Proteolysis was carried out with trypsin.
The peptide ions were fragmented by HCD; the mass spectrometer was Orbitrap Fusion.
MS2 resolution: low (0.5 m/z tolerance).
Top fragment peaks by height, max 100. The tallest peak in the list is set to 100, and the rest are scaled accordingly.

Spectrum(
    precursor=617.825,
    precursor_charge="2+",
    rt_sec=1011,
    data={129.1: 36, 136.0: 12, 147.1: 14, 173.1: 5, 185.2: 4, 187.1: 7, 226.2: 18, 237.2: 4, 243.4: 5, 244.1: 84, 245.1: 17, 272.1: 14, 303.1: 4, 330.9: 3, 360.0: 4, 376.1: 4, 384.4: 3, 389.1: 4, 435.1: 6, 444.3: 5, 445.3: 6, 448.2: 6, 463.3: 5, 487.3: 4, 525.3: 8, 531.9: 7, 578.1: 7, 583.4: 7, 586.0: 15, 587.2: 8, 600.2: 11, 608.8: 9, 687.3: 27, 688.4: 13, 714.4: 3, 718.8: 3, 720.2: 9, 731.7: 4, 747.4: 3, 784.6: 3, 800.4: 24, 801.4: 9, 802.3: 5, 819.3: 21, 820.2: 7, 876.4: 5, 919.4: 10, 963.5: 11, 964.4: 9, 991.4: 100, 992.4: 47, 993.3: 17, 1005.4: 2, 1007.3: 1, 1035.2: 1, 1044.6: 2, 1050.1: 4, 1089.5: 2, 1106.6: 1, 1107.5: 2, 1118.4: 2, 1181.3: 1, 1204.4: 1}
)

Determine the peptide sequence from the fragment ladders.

The precursor appears at m/z 617.825 with charge 2+; its neutral mass is 1233.635 Da.

The y ladder begins at 19.018 (water plus a proton) and is read from the C-terminus:
y1 147.1: +128.1 = K/Q
y? 687.3: +540.2 = a gap of unknown composition
y? 800.4: +113.1 = L/I
y? 963.5: +163.1 = Y
Difference between MH+ and the last y ion: 271.1 = a gap that could be D + R

b series, read from the N-terminus, starting from a proton (1.007):
b2 173.1: +172.1 = a gap that could be A + T, or D + G
b3 272.1: +99.0 = V
b4 435.1: +163.0 = Y
b? 720.2: +285.1 = a gap that could be E + R, or V + W
b? 876.4: +156.2 = R
b? 991.4: +115.0 = D
Spacing between the final b ion and MH+ minus water: 225.2 = a gap that could be K/Q + P

From b 720.2, y 687.3 and the neutral mass: 171.8 = a gap that could be A + T, or D + G
From b 991.4, y 147.1 and the neutral mass: 97.2 = P

Result: {172.1}VYL{171.8}RDP(K/Q), incomplete where a mass is shown. L is written for L/I.

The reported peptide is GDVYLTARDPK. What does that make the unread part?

172.1 = GD (calculated 172.048)
171.8 = TA (calculated 172.085)
The peptide's calculated mass is 1233.635 Da.

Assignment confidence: 0.99
Annotation: b9 = 991.4, y2 or a3 = 244.1, b9 isotope = 992.4, y1-H2O = 129.1, y6 = 687.3, y7 = 800.4, y2-H2O = 226.2, b3 = 272.1, y1 = 147.1, y6 isotope = 688.4, imm. Y = 136.0, y8 = 963.5, p-H2O^2 = 608.8, y7 isotope = 801.4, b7 = 720.2, y9^2 = 531.9, b4 = 435.1, b8 = 876.4, b2 = 173.1, y9-H2O = 1044.6